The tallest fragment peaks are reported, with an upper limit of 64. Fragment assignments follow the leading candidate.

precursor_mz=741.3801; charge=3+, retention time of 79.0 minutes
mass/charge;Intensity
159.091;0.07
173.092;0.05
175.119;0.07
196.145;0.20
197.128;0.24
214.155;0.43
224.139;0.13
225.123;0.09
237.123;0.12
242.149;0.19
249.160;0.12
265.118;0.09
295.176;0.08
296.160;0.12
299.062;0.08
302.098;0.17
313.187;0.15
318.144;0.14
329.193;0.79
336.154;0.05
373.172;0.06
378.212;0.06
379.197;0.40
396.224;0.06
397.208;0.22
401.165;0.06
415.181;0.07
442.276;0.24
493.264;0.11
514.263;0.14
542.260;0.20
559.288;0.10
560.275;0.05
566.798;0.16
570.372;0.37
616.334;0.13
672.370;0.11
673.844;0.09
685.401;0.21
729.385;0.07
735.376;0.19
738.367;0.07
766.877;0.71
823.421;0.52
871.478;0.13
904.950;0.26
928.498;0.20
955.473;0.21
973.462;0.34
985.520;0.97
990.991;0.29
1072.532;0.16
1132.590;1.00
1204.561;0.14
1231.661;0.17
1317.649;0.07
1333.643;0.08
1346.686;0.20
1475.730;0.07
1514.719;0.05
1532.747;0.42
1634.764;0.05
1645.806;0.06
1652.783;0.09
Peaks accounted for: 175.119 [y(1) +R], 329.193 [y(3) +PG], 442.276 [y(4) +L], 570.372 [y(5) +K], 685.401 [y(6) +D], 871.478 [y(7) +W], 928.498 [y(8) +G], 985.520 [y(9) +G], 493.264 [y(9)^2], 1132.590 [y(10) +F], 566.798 [y(10)^2], 1231.661 [y(11) +V], 616.334 [y(11)^2], 1346.686 [y(12) +D], 673.844 [y(12)^2], 1475.730 [y(13) +E], 738.367 [y(13)^2], 1532.747 [y(14) +G], 766.877 [y(14)^2], 823.421 [y(15)^2 +I], 904.950 [y(16)^2 +Y], 955.473 [y(17)^2 +T], 990.991 [y(18)^2 +A], 242.149 [b(2) +QL], 313.187 [b(3) +A], 224.139 [b(2)-H2O], 225.123 [b(2)-NH3], 295.176 [b(3)-H2O], 296.160 [b(3)-NH3], 396.224 [b(4)-H2O], 397.208 [b(4)-NH3], 559.288 [b(5)-H2O], 560.275 [b(5)-NH3], 672.370 [b(6)-H2O], 729.385 [b(7)-H2O], 973.462 [b(9)-H2O], 1072.532 [b(10)-H2O], 1333.643 [b(13)-H2O], 214.155 [a(2)], 735.376 [parent-H2O^3], 173.092 [internal AT], 237.123 [internal TY-CO], 265.118 [internal TY], 302.098 [internal GED], 318.144 [internal ATY-H2O], 336.154 [internal ATY], 401.165 [internal GEDV], 415.181 [internal IGED], 159.091 [imm. W]
Best match: QLATYIGEDVFGGWDKLPGR (99%)
Elemental formula: C102H152N26O30 | Monoisotopic mass: 2221.1168 Da | Explained intensity: 85% | Protein: Selenoprotein O (SMACR_02439, A0A8S8ZS85) | Species: Sordaria macrospora

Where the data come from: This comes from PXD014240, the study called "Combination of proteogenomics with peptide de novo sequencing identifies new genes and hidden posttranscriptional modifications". Organism(s): Sordaria macrospora. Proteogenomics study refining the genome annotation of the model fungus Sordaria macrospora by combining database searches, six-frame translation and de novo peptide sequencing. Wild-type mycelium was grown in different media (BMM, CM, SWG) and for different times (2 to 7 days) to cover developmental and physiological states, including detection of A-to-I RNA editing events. The proteins were cleaved with trypsin.